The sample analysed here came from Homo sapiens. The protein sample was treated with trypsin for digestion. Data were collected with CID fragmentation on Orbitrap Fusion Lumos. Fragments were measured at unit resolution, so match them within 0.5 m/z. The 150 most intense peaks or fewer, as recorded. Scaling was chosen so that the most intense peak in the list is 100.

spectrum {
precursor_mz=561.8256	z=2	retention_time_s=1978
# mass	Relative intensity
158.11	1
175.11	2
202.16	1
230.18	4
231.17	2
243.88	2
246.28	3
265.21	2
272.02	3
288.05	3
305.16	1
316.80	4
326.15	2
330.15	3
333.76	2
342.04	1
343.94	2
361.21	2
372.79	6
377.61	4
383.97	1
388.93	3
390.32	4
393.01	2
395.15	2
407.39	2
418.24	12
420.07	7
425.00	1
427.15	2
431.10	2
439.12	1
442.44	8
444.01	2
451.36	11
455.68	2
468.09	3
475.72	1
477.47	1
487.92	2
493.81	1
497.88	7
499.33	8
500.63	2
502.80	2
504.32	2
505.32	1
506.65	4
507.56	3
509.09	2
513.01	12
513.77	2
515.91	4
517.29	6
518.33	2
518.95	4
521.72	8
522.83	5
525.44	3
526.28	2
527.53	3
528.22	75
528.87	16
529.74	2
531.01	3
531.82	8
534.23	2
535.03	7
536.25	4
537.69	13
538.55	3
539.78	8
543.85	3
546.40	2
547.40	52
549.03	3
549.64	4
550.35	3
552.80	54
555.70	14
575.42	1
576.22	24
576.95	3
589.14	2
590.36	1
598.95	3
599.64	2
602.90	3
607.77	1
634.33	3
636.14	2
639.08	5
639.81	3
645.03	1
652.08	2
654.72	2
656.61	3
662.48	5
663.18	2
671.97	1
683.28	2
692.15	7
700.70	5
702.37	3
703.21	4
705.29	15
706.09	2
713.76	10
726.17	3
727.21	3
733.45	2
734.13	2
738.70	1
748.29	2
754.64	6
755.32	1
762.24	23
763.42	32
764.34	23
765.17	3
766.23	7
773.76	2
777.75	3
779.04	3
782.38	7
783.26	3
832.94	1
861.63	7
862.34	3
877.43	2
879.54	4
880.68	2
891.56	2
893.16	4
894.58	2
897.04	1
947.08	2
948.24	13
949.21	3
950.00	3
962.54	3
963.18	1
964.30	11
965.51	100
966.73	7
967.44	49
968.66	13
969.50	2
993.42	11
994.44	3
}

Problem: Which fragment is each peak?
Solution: 175.11 -> y1; 361.21 -> y3; 390.32 -> a1; 418.24 -> b1; 547.40 -> b2; 552.80 -> precursor-H2O(2+); 576.22 -> y5; 634.33 -> b3; 705.29 -> y6; 762.24 -> b4; 948.24 -> b6; 949.21 -> b6+i

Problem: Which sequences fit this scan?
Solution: [TMTpro]-LESQVSR [high, 90%]

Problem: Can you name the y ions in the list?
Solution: y1, y3, y5 and y6.

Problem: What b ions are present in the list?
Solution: b1, b2, b3, b4 and b6.

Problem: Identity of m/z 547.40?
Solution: Peak m/z 547.40 -> b2: the first 2 residues (LE), charge 1+.

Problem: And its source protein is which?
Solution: Isoform 4 of Leucine-rich repeat flightless-interacting protein 1 (LRRFIP1, Q32MZ4-4), residues 573 to 579.